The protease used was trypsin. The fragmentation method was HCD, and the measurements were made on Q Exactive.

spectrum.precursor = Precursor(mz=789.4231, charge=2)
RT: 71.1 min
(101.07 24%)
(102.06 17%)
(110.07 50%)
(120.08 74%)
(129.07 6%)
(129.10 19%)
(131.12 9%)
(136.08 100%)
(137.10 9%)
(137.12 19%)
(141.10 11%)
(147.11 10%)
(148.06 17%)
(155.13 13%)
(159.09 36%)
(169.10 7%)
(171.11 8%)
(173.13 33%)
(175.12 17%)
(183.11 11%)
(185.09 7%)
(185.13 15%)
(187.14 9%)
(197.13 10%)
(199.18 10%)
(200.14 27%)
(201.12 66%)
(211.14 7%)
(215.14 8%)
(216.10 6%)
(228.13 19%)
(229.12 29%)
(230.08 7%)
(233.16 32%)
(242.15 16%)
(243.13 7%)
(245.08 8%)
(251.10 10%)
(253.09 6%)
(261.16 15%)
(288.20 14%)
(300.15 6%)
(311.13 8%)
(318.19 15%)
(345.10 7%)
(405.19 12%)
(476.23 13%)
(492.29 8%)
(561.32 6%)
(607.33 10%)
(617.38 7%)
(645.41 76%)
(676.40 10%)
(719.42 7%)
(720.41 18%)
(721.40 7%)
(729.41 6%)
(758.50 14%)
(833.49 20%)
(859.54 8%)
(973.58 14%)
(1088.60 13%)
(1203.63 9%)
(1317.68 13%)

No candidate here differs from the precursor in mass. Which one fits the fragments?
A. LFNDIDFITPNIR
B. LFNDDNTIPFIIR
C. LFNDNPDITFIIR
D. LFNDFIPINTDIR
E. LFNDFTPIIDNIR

Best fit: B

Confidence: 0.99
Peak identities:
120.08 → imm F
175.12 → y1
233.16 → a2
261.16 → b2
288.20 → y2
345.10 → int(NDD)
645.41 → y5
758.50 → y6
859.54 → y7
973.58 → y8
1088.60 → y9
1203.63 → y10
1317.68 → y11